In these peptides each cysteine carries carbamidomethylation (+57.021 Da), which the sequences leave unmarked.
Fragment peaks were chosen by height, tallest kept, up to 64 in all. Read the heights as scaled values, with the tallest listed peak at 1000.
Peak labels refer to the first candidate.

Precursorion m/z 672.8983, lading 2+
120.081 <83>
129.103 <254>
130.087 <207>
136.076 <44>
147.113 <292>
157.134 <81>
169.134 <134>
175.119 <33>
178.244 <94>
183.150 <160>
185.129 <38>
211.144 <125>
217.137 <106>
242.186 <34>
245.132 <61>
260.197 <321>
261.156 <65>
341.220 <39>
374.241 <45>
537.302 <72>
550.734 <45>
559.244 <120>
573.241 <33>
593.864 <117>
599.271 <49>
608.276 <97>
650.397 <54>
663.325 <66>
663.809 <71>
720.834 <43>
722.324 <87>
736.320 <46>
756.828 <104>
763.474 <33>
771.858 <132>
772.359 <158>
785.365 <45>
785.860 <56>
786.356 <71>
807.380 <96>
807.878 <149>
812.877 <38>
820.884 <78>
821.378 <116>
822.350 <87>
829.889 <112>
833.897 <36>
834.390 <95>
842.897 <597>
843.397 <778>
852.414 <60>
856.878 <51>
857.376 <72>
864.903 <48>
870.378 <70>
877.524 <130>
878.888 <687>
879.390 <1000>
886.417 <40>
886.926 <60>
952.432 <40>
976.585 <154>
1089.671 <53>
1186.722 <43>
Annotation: y1-H2O 129.103; y1-NH3 130.087; imm Y 136.076; y1 147.113; y2 261.156; y3 374.241; y4 537.302; y10²⁺ 593.864; y6 763.474; y7 877.524; y8 976.585; y9 1089.671; y10 1186.722
Candidate sequences:
1. GTPLVNLLYLNK (50%)
2. GTPLVNLIYLNK (50%)
I/L variants: identical fragment masses.
Precursor neutral mass: 1343.782 Da

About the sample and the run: The analysed material came from Moorella thermoacetica ATCC 39073. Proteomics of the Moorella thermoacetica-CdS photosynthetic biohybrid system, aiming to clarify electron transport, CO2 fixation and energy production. Conditions of this sample: strain: ATCC 39073. The protease here was trypsin. Instrument and fragmentation method: Orbitrap Fusion Lumos, HCD.